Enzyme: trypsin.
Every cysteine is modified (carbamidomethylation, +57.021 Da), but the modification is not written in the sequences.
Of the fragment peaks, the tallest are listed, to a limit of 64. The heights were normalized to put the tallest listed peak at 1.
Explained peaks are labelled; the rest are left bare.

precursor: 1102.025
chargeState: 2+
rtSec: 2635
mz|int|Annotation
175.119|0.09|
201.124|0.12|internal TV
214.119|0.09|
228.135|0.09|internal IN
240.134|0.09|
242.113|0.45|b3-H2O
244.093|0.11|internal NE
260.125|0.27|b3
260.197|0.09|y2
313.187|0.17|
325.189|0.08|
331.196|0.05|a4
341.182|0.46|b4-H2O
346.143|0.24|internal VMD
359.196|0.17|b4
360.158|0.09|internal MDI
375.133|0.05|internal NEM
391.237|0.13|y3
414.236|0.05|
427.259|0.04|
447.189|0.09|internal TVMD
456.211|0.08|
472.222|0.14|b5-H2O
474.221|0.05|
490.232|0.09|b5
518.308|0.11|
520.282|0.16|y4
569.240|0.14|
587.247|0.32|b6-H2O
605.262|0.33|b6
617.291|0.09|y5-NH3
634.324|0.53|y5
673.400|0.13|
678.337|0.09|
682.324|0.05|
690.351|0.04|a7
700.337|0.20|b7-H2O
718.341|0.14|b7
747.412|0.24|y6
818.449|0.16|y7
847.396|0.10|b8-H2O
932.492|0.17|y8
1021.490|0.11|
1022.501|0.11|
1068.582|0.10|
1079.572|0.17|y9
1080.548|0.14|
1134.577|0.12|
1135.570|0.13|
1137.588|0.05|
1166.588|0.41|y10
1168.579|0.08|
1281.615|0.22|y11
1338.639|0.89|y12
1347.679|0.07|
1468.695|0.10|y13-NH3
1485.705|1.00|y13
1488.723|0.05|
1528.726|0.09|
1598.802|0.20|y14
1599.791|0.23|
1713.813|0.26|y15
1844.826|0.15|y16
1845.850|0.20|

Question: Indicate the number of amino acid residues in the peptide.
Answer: It contains 20 residues.

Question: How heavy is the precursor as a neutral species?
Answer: 2202.035 Da, where the mass equals 2 times (m/z − 1.00728).

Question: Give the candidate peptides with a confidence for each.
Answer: {"TGTVMDIFGDSFNAINEMIK": "99%"}

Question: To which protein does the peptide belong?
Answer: Membrane protein (AA977_06275, A0A1A9HG64, Helicobacter pylori), residues 290 to 309 (other genes whose proteins hold it: 5).

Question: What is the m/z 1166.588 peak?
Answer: At m/z 1166.588 the ion is y10, which denotes the last 10 residues (SFNAINEMIK), charge 1+.

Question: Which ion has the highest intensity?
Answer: The ion at m/z 1485.705 is y13, corresponding to the last 13 residues (FGDSFNAINEMIK), charge 1+.